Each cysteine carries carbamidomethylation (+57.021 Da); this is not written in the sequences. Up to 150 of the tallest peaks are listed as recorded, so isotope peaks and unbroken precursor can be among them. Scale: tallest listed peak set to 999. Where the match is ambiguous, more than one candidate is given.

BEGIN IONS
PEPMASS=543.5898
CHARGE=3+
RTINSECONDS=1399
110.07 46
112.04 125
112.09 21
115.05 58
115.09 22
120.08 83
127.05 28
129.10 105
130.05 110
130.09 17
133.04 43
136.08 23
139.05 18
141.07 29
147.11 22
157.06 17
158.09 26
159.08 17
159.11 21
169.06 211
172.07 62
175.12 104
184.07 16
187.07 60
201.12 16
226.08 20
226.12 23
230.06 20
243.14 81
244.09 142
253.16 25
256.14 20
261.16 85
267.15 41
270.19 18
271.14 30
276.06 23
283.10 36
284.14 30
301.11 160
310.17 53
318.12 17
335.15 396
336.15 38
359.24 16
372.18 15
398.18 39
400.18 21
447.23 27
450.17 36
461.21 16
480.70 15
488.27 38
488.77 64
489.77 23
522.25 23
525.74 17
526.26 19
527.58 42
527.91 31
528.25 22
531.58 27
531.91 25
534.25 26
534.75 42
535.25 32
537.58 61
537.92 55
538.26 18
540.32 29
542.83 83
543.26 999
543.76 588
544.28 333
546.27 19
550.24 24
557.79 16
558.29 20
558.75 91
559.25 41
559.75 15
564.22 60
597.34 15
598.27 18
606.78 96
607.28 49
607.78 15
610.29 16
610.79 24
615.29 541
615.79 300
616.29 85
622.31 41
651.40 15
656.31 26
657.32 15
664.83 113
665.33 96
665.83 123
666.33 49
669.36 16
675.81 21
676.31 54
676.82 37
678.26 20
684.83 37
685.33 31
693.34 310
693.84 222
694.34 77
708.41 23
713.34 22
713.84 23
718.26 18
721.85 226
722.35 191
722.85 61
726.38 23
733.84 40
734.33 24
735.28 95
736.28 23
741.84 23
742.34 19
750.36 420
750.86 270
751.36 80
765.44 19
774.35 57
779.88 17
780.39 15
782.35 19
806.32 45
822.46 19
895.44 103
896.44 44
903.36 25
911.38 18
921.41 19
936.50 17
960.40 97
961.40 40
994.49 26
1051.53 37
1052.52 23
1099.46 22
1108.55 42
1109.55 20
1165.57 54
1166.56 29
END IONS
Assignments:
imm. R-NH3: 112.09
int GG: 115.05
b1: 130.05
imm. C(cam): 133.04
y1-NH3: 158.09
a2: 159.08
b2-H2O: 169.06
int GN: 172.07
y1: 175.12
b2: 187.07
b3-H2O: 226.08
int GPA: 226.12
b3: 244.09
int IR: 270.19
int GGGV: 271.14
int DC: 276.06
b4-H2O: 283.10
b4: 301.11
y2-NH3: 318.12
y2: 335.15
y2 M+1: 336.15
a5: 372.18
b5: 400.18
y3: 450.17
y9^2+: 480.70
prec-H2O^3+: 537.58
prec-H2O^3+ M+1: 537.92
prec-H2O^3+ M+2: 538.26
y10-NH3^2+: 550.24
y10^2+: 558.75
y10^2+ M+1: 559.25
y10^2+ M+2: 559.75
y4: 564.22
y11-NH3^2+: 606.78
y11-NH3^2+ M+1: 607.28
y11-NH3^2+ M+2: 607.78
y11^2+: 615.29
y11^2+ M+1: 615.79
y11^2+ M+2: 616.29
y12-NH3^2+: 656.31
y12^2+: 664.83
y12^2+ M+1: 665.33
y12^2+ M+2: 665.83
y12^2+ M+3: 666.33
b7: 669.36
y5: 678.26
y13-NH3^2+: 684.83
y13-NH3^2+ M+1: 685.33
y13^2+: 693.34
y13^2+ M+1: 693.84
y13^2+ M+2: 694.34
y14-NH3^2+: 713.34
y14-NH3^2+ M+1: 713.84
y6-NH3: 718.26
y14^2+: 721.85
y14^2+ M+1: 722.35
y14^2+ M+2: 722.85
y6: 735.28
y15-NH3^2+: 741.84
y15-NH3^2+ M+1: 742.34
y15^2+: 750.36
y15^2+ M+1: 750.86
y15^2+ M+2: 751.36
y7: 806.32
y8: 903.36
y9: 960.40
y9 M+1: 961.40
Candidate sequences:
  (ac)-SGGGVIRGPAGNNDCR 99%
Mods: acetylation on the N-terminus | Elemental formula: C63H105N25O24S | Error: -0.6 ppm | Order not fixed by the main ion series: none

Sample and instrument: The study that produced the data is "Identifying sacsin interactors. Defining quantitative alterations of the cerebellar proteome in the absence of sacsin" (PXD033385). The study covers Homo sapiens and Mus musculus. The sample: strain: C57BL/6; material: cerebellum; genotype: wild type; extract: whole tissue lysate (8 M urea); method: Orbitrap Exploris 480. Proteolysis was carried out with trypsin. Fragment ions were generated by HCD.